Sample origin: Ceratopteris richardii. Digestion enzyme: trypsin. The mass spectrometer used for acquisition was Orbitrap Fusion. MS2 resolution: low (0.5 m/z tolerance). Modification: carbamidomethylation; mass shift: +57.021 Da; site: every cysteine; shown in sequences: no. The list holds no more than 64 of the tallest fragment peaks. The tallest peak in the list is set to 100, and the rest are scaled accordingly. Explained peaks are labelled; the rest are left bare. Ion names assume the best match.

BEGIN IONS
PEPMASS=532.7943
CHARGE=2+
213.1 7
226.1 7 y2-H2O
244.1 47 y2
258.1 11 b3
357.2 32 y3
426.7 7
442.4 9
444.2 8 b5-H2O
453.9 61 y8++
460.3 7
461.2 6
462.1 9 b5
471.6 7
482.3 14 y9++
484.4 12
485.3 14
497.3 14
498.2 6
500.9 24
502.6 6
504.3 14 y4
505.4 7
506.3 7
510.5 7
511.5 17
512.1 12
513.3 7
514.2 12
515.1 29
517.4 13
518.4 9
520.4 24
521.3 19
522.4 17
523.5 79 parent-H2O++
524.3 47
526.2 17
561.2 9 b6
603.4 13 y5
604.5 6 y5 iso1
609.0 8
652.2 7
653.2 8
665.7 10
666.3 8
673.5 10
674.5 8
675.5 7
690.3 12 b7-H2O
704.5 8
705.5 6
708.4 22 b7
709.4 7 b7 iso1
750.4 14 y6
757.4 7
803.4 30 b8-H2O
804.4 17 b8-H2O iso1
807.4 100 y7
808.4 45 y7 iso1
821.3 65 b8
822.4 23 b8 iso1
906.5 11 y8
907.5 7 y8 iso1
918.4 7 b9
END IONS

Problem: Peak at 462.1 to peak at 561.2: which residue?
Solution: For a gap of 99.1, the match is valine (V), with residue mass 99.1.

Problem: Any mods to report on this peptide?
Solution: Yes. Present: oxidation on M5.

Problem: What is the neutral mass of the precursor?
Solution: By the relation M = (m/z − 1.00728) × 2, M is 1063.574 Da.

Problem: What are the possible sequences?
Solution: TGVGM(ox)VFLPK, high, 99%